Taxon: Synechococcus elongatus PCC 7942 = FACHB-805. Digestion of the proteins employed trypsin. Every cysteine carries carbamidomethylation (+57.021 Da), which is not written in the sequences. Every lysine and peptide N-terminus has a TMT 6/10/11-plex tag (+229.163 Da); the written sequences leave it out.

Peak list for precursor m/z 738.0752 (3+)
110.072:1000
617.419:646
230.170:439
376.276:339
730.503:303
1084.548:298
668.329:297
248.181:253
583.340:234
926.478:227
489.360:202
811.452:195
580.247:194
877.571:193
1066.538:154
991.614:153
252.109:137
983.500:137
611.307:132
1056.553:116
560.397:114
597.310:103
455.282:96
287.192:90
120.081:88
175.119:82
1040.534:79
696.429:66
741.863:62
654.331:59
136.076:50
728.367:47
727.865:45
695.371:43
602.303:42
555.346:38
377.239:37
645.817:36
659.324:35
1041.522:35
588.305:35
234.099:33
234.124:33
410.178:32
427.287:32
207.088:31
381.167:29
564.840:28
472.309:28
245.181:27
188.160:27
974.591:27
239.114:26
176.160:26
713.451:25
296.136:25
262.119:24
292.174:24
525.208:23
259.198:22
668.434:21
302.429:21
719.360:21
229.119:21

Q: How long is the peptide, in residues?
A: Length: 17 residues.

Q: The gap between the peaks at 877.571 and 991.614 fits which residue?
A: A residue mass of 114.043, that of asparagine (N), matches the observed gap of 114.043.

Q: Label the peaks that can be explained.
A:
376.276 → y1
489.360 → y2
245.181 → y2(2+)
560.397 → y3
617.419 → y4
730.503 → y5
877.571 → y6
991.614 → y7
564.840 → y8(2+)
287.192 → b1
455.282 → b3
583.340 → b4
696.429 → b5
811.452 → b6
926.478 → b7
983.500 → b8
1084.548 → b9
611.307 → b10(2+)
668.329 → b11(2+)
741.863 → b12(2+)
974.591 → y7-17
1066.538 → b9-18
602.303 → b10-18(2+)
659.324 → b11-18(2+)
259.198 → a1
427.287 → a3
555.346 → a4
668.434 → a5
1056.553 → a9
229.119 → LD internal
234.124 → NF-28 internal
239.114 → TH internal
252.109 → HN internal
262.119 → NF internal
296.136 → GTH internal
410.178 → GTHN internal
110.072 → imm(H)
120.081 → imm(F)
230.170 → intact tag

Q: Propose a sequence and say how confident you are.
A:
* GPAQLDDGTHNFLGALK (confidence 0.99)

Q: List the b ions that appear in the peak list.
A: b1, b3, b4, b5, b6, b7, b8, b9, b10, b11 and b12.

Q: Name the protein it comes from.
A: IMP dehydrogenase related 2 (Synpcc7942_1831, Q31M58), residues 329 to 345; it is shared, with other genes numbering 1.

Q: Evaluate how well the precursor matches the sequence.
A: The mass error is -0.7 ppm, as the calculated m/z is 738.0757.

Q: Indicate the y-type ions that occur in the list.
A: y1, y2, y3, y4, y5, y6, y7 and y8.